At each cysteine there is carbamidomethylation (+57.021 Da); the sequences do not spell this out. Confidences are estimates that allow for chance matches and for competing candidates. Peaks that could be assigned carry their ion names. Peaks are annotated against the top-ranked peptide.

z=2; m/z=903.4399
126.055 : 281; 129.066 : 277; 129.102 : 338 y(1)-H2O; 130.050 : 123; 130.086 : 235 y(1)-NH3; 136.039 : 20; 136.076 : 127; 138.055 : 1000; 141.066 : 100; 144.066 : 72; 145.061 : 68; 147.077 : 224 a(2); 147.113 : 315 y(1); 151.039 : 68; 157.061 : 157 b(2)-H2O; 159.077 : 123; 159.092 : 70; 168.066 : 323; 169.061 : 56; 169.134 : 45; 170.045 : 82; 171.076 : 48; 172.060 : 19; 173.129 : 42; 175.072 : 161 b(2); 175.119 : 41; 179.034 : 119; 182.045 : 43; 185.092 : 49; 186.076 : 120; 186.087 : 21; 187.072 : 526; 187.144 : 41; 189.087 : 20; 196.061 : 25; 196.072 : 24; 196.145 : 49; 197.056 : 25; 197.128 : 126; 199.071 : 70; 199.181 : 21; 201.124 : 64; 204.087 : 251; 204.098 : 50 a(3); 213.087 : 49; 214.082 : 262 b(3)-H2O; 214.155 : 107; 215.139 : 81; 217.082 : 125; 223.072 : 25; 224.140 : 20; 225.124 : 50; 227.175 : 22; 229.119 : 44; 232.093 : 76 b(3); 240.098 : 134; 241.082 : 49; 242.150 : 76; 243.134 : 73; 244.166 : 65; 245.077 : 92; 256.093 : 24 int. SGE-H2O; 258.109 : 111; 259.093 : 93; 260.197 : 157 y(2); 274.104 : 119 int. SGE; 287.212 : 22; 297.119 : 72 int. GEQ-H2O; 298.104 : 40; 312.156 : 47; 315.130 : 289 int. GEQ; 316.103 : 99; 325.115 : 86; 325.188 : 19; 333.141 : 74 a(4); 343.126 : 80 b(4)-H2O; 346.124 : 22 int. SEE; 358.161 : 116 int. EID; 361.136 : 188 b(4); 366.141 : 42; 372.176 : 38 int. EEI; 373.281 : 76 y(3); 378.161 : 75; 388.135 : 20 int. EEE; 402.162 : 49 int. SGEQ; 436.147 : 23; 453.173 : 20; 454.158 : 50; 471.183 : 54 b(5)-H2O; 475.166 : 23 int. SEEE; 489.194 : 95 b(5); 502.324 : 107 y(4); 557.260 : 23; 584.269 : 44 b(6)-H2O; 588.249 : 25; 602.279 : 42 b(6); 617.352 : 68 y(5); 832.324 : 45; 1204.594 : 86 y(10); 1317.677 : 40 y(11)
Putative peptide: SSGEQISEEEIDELLK
Probability: 99%
Also possible: none
Mods: none
Chemical formula: C75H124N18O33
Calculated monoisotopic mass: 1804.8578 Da
Precursor error: +4.1 ppm
Explained intensity: 37%
Bonds covered: 10 of 15
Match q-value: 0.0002
Stretches of unproven order: S7-I11

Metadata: Sample details: organism: Vibrio anguillarum. Digestion enzyme: trypsin. Fragmentation by HCD; spectra measured on Q Exactive.